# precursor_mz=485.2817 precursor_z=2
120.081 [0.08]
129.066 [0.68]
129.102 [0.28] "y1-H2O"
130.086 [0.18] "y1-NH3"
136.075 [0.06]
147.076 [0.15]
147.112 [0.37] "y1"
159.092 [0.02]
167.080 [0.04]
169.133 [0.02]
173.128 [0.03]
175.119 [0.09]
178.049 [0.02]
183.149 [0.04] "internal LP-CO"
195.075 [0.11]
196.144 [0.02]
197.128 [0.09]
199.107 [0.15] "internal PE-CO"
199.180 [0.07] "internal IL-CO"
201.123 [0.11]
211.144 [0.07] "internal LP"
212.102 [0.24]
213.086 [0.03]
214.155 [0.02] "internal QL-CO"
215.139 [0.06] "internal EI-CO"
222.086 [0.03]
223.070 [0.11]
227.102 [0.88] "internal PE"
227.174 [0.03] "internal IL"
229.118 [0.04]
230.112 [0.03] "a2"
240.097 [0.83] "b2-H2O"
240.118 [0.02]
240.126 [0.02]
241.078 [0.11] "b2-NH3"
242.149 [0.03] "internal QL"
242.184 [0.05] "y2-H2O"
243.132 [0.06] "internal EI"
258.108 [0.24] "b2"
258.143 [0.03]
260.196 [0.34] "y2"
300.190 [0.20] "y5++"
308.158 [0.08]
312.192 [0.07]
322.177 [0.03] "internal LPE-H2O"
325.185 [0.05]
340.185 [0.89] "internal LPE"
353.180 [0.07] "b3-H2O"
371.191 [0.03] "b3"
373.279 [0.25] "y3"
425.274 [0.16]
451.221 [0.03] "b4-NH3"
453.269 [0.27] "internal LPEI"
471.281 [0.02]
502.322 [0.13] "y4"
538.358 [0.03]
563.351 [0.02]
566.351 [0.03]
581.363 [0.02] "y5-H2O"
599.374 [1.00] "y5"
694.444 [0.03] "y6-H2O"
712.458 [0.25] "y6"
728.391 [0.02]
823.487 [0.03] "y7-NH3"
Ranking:
1. EQLPEILK [very high]
PTMs: none
Molecular formula: C44H76N10O14
Precursor mass error: -5.6 ppm
Matched intensity: 74%
Bond coverage: 6 of 7
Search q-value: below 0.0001
Protein match: Melanoma-associated antigen B4 (Mageb4, A2A9R3)
Residues: 147-154
Observed mass: 968.549 Da
Order not fixed by the main ion series: E1-Q2

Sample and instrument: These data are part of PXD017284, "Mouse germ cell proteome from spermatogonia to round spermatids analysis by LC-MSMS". Organism(s): Mus musculus. The sample: material: male germ cells; fraction: fraction 1. Enzyme used for proteolysis: trypsin. The mass spectrometer used was Q Exactive HF, with HCD as the fragmentation method.